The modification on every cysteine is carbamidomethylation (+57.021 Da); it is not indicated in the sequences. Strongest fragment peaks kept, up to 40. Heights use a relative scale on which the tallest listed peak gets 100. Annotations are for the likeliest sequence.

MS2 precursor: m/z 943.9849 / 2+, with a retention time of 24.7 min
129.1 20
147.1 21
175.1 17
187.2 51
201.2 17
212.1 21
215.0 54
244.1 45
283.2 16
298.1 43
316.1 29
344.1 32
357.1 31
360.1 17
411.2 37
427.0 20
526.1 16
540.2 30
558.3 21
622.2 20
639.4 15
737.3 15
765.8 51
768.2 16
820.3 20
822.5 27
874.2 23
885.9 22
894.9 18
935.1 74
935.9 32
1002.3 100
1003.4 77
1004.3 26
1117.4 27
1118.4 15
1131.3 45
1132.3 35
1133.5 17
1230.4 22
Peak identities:
y1: 175.1
b2: 244.1
b3: 357.1
a5: 540.2
b6-NH3: 622.2
b6: 639.4
y14++: 765.8
y15++: 822.5
y7: 874.2
p-H2O++: 935.1
y10: 1117.4
y10 iso1: 1118.4
Peptide matches: {"QDLPNAMTAAELTDKLR": "highly likely"}
Modifications: none
Elemental formula: C79H135N23O28S
Theoretical neutral mass: 1885.9568 Da
Error: -0.8 ppm
Intensity explained: 30%
Backbone bonds with an ion: 6 of 16
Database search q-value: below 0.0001
Protein match: ADP ribosylation factor 4 (Arf4, P40945)
Residues whose order the peaks leave open: Q1-D2, P4-A6, T8-A10, E11-L16

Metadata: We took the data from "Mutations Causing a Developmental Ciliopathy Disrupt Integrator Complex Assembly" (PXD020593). Species in the dataset: Drosophila melanogaster and Homo sapiens. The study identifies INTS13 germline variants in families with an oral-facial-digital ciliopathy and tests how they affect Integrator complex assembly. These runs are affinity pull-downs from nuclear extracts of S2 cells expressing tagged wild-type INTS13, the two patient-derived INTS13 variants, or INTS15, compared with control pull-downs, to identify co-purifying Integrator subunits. Conditions of this sample: strain: S2. Proteins were cut into peptides with trypsin. Which instrument? Orbitrap Fusion. Fragment tolerance: 0.5 m/z.